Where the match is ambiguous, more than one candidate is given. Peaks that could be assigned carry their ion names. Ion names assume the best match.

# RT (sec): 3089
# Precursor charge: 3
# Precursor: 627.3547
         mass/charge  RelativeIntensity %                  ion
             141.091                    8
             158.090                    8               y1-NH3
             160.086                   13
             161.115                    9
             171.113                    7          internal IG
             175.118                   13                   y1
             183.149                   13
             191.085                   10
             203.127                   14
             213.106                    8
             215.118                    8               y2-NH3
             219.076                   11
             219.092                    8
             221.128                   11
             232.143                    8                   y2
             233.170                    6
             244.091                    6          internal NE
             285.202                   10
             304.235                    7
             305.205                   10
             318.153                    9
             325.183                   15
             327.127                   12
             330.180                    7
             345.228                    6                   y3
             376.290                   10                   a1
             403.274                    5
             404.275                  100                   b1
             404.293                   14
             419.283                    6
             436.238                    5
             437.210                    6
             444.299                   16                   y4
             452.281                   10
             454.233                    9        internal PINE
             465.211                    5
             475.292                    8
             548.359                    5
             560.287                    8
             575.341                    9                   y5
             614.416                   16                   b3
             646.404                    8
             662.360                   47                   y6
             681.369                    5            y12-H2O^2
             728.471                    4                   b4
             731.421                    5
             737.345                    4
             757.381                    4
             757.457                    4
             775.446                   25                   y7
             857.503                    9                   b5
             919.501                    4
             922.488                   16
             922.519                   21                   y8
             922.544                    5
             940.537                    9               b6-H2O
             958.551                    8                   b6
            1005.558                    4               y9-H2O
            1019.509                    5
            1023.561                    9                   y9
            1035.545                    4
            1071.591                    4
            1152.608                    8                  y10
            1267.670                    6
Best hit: (+304.21)-VPINETFISMVIGR - 99%
PTMs: an iTRAQ 8-plex tag on the N-terminus; Monoisotopic mass: 1879.0544 Da; Matched intensity: 53%; Cleavages seen: 12 of 13; Protein match: WASH complex subunit 5 (Washc5, Q8C2E7); Protein positions: 215-228; Protein's organism: Mus musculus; Residues the ladder does not order: P2-I3

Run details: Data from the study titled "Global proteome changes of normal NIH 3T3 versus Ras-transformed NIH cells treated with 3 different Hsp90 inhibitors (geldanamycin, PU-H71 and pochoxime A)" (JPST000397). Taxonomy: Mus musculus. The sample: material: cultured fibroblast cells; time: 24 h treatment; medium: DMEM with 10% fetal bovine serum; mixed in run: normal NIH-3T3 and Ras-transformed NIH-3T3 cells treated with vehicle (DMSO), geldanamycin, PU-H71 or pochoxime A. The digesting enzyme was trypsin. These spectra were measured on TripleTOF 5600.